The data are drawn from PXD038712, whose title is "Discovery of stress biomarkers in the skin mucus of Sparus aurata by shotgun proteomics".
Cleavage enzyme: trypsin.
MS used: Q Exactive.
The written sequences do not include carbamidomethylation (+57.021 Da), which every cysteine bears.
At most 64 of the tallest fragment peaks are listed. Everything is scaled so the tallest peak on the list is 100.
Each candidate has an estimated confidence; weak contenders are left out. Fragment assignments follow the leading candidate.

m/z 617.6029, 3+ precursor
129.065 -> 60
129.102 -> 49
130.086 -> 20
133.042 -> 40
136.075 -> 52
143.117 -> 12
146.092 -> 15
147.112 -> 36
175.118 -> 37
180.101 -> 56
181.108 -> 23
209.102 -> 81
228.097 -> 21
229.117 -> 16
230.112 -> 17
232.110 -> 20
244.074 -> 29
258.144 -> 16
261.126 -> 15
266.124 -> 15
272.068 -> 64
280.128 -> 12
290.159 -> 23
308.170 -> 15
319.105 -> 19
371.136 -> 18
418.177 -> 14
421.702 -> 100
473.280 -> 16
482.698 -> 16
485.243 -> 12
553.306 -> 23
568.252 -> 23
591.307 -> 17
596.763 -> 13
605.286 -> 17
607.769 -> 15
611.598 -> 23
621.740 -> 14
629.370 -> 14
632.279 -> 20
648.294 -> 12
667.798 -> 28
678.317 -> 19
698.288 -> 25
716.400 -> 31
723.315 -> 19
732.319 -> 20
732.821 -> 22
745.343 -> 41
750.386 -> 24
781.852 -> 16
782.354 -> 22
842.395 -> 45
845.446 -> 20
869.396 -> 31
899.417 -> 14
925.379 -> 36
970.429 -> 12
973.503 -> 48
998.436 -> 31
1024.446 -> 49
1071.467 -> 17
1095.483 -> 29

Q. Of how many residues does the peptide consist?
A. The peptide is 16 residues long.

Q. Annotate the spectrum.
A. 147.112 (y1 +K); 591.307 (y5); 869.396 (y7 +YD); 998.436 (y8 +E); 568.252 (y9^2 +H); 596.763 (y10^2 +G); 632.279 (y11^2 +A); 667.798 (y12^2 +A); 732.319 (y13^2 +E); 781.852 (y14^2 +V); 129.102 (y1-18); 130.086 (y1-17); 258.144 (y2-17); 180.101 (y3-17^2); 723.315 (y13-18^2); 272.068 (b2-17); 371.136 (b3-17); 698.288 (b7-18); 418.177 (b8-18^2); 482.698 (b9-18^2); 621.740 (b11-18^2); 611.598 (prec-18^3); 266.124 (internal AGH); 133.042 (immonium C(cam)); 136.075 (immonium Y); 732.821 (y13^2 isotope); 782.354 (y14^2 isotope)

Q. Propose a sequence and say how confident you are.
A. QCVEAAGHEYDTNTQK, probability 99%

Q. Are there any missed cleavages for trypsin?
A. None were missed.

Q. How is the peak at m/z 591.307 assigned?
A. That's y5 at m/z 591.307, in other words the last 5 residues (TNTQK), charge 1+.